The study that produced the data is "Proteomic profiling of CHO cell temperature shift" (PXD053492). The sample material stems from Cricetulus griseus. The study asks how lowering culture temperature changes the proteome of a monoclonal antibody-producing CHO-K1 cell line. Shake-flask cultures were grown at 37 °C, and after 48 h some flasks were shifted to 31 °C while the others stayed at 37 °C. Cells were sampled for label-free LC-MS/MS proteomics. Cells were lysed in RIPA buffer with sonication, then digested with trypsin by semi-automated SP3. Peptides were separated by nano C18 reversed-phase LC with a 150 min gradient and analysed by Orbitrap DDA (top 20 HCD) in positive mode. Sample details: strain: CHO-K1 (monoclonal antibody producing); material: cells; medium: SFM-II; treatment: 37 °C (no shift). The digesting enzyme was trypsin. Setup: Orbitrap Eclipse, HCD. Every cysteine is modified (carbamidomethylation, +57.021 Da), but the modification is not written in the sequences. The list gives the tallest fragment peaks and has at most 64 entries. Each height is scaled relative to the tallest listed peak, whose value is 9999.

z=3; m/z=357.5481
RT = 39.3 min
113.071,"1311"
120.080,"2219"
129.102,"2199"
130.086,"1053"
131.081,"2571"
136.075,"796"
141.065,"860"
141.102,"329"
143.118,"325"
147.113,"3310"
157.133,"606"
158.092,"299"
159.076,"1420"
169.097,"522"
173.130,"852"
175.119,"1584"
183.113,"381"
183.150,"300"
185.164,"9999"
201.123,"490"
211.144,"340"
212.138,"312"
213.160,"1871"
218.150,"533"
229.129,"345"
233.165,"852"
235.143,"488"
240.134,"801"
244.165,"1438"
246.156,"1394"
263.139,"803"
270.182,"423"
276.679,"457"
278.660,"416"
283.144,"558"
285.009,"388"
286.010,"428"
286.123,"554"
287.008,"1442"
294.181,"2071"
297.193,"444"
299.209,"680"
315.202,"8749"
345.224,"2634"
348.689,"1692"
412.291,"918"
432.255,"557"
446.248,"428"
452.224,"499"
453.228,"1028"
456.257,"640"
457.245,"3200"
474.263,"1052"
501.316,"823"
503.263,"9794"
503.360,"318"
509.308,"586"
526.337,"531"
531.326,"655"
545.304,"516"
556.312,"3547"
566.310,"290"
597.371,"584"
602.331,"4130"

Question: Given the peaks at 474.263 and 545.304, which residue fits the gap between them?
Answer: With a residue mass of 71.037, alanine (A) matches the gap of 71.041.

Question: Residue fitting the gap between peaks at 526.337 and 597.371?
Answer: A residue mass of 71.037, that of alanine (A), matches the observed gap of 71.034.

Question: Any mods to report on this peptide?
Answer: No reportable modification.

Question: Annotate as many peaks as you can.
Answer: b3-H2O²⁺ 141.102 | y1-NH3 158.092 | b2-NH3 169.097 | y1 175.119 | y2-NH3 229.129 | y2 246.156 | b3 299.209 | y3 345.224 | b4 412.291 | y4-H2O 456.257 | y4-NH3 457.245 | y4 474.263 | b5-NH3 509.308 | b5 526.337 | y5 545.304 | b6 597.371

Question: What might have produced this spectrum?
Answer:
- KGLLNAEVAR (prob. 0.99)

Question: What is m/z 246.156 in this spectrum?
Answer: m/z: 246.156 | Ion: y2 | Description: the last 2 residues (AR), charge 1+

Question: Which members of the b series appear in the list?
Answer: b3, b4, b5 and b6.